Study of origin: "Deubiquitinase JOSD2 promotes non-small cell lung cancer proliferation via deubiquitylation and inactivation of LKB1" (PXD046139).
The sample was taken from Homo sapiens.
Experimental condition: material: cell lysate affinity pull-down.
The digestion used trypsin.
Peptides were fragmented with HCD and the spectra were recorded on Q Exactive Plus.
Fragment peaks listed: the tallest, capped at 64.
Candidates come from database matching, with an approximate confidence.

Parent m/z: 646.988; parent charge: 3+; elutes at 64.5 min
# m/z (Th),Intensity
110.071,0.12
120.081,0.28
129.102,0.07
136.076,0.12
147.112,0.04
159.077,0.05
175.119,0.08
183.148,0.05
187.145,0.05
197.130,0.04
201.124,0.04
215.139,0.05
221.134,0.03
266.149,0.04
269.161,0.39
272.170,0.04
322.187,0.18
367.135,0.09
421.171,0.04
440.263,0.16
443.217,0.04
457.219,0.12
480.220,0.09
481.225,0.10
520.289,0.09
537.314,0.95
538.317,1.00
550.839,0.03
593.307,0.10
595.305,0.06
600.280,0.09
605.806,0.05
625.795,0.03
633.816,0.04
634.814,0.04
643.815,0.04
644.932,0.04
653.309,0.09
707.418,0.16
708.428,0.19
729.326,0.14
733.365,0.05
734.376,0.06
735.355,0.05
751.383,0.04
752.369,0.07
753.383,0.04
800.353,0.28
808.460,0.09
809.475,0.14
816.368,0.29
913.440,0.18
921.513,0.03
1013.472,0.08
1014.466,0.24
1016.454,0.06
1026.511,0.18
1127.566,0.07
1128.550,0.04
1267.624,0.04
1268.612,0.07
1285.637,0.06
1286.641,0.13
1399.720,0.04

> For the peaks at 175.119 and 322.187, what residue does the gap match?
The gap is 147.068, which matches phenylalanine (F), residue mass 147.068.

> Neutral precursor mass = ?
Take the m/z, subtract 1.00728, multiply what remains by 3, and you get 1937.942 Da.

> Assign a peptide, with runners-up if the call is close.
#1 C(+57.02)IHLEYPLLAEYDFR	99%

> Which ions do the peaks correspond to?
110.071,imm(H)
120.081,imm(F)
136.076,imm(Y)
175.119,y(1)
322.187,y(2)
457.219,b(7)++
600.280,y(4)
634.814,y(10)-H2O++
643.815,y(10)++
653.309,b(5)
729.326,y(5)
800.353,y(6)
816.368,b(6)
913.440,b(7)
1026.511,b(8)
1268.612,y(10)-H2O
1286.641,y(10)

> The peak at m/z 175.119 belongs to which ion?
At m/z 175.119 the ion is y(1), which denotes the last residue (R), charge 1+.

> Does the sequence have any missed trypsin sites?
No site was missed.

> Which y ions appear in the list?
y1, y2, y4, y5, y6 and y10.

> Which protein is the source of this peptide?
General transcription and DNA repair factor IIH helicase/translocase subunit XPB (ERCC3, P19447), residues 284 to 298.